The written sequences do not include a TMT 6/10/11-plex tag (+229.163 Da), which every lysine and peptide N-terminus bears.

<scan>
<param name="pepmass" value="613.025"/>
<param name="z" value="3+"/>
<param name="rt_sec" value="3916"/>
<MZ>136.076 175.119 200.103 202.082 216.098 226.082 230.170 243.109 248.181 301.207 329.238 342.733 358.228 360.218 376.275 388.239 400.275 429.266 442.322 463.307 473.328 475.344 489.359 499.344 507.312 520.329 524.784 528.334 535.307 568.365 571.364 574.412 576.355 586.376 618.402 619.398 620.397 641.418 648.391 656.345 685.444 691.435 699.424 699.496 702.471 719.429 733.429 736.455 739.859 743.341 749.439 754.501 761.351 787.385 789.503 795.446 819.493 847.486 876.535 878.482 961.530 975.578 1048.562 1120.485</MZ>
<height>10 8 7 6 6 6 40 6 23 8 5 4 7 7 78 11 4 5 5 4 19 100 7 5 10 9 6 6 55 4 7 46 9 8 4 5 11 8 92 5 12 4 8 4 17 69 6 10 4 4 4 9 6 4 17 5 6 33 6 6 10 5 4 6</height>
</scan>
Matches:
1) ASFLAQNSSQVVK [99%]
Modified residues: only the fixed ones
Elemental formula: C76[13C]8H139N19[15N]2O24
Calculated mass: 1836.0511 Da
Intensity explained: 71%
Cleavages seen: 12 of 12
Protein's organism: Drosophila melanogaster
Order not fixed by the main ion series: none
Marked peaks:
| m/z | ion |
|---|---|
| 200.10 | AQ internal |
| 202.08 | NS internal |
| 216.10 | SQ internal |
| 230.17 | cleaved tag |
| 243.11 | QN internal |
| 301.21 | b(1) |
| 376.28 | y(1) |
| 388.24 | b(2) |
| 475.34 | y(2) |
| 507.31 | a(3) |
| 535.31 | b(3) |
| 574.41 | y(3) |
| 620.40 | a(4) |
| 648.39 | b(4) |
| 685.44 | y(4)-NH3 |
| 691.44 | a(5) |
| 702.47 | y(4) |
| 719.43 | b(5) |
| 789.50 | y(5) |
| 819.49 | a(6) |
| 847.49 | b(6) |
| 876.54 | y(6) |
| 961.53 | b(7) |
| 1048.56 | b(8) |

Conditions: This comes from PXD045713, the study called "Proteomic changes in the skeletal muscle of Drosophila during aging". In terms of species, the sample is from Drosophila melanogaster. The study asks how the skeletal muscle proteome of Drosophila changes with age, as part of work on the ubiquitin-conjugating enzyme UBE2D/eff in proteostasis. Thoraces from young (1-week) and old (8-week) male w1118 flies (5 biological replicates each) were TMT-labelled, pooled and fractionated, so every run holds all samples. Experimental condition: run type: fraction series; strain: w1118; material: thorax (skeletal muscle), male; mixed conditions: age 1 week and 8 weeks; fraction: 7. Digestion: trypsin. Instrument: Orbitrap Fusion; fragmentation: HCD.